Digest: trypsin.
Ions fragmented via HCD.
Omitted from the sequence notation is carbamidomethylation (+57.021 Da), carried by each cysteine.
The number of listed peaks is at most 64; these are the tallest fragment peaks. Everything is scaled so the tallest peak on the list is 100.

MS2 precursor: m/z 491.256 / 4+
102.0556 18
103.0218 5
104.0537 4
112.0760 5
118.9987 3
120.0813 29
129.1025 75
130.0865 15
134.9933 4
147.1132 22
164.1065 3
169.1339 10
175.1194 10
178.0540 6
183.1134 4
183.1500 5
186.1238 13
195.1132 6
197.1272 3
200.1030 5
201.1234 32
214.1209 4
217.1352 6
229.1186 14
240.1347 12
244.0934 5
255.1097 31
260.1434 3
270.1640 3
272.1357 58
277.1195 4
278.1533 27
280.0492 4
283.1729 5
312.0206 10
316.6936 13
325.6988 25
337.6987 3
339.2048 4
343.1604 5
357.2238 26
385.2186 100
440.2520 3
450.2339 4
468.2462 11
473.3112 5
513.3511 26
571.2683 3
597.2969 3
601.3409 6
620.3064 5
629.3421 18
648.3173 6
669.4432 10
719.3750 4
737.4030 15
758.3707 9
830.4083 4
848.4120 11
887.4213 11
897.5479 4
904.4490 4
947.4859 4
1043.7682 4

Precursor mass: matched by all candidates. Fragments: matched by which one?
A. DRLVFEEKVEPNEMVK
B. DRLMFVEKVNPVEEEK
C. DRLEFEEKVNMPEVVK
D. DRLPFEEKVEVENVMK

Best fit: D

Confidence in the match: very strong, 99%
Explained peaks: b3 385.22, y1-H2O 129.10, b2 272.14, int. VE-CO 201.12, b2-NH3 255.11, imm(F) 120.08, y2 278.15, a3 357.22, y1 147.11, b5 629.34, imm(E) 102.06, y1-NH3 130.09, int. VE 229.12, y7 848.41, b7 887.42, b6 758.37, a5 601.34, int. VEN 343.16, y5 620.31, int. EN 244.09, y7-H2O 830.41, y8 947.49, y6 719.38, imm(M) 104.05, int. FE 277.12, y2-H2O 260.14